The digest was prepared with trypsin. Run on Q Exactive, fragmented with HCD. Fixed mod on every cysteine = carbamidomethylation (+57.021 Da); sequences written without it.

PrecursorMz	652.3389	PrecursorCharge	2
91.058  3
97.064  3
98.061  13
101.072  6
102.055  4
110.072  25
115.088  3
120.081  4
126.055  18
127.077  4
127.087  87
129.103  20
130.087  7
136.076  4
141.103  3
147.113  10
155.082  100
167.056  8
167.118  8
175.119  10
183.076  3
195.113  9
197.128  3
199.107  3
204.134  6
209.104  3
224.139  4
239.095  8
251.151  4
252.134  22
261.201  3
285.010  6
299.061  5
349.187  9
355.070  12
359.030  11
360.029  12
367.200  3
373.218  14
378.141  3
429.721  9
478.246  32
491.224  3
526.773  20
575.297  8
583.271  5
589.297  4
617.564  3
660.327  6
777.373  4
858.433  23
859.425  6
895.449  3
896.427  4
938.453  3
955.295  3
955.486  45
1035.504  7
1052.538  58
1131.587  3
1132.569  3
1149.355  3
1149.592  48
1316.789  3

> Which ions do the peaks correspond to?
102.055 E immonium
127.087 a2
155.082 b2
167.118 int PP-CO
175.119 y1
195.113 int PP
199.107 int PT
224.139 a3
252.134 b3
349.187 b4
367.200 int PPTA
373.218 y3
429.721 y8++
478.246 y9++
526.773 y10++
575.297 y11++
583.271 int PPTASE
589.297 y5
660.327 y6
858.433 y8
938.453 y9-NH3
955.486 y9
1035.504 y10-NH3
1052.538 y10
1131.587 y11-H2O
1132.569 y11-NH3
1149.592 y11

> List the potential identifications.
  GPPPPPTASEPTR	near certain

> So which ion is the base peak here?
Ion: b2. m/z: 155.082. Corresponds to the first 2 residues (GP), charge 1+.

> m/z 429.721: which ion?
m/z 429.721 represents y8++, namely the last 8 residues (PTASEPTR), charge 2+.

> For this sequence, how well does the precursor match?
Calculated m/z: 652.3357; error: +4.9 ppm.